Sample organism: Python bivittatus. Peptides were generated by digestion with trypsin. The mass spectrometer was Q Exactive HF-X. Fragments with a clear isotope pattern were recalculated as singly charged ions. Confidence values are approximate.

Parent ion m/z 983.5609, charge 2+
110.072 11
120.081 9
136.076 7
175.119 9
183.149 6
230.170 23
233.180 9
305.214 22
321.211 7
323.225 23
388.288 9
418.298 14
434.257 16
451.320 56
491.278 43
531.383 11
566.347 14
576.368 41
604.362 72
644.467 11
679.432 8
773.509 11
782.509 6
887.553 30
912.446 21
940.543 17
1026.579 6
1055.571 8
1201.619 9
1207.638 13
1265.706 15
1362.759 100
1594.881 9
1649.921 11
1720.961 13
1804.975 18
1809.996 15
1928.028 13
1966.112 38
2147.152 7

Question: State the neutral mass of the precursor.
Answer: 1965.107 Da, the result of (m/z minus 1.00728) times 2.

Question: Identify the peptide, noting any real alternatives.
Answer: {"[TMTpro]-EGIPPLDNFLDK[TMTpro]": "99%"}

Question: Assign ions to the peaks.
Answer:
1362.759 y9
604.362 b3
451.320 y1
491.278 b2
576.368 a3
1966.112 precursor
305.214 cleaved tag
940.543 y5
434.257 b1
1265.706 y8
566.347 y2
120.081 imm. F
1055.571 y6
679.432 y3
1026.579 b7

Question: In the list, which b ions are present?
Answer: b1, b2, b3 and b7.

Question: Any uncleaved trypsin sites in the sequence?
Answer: None present.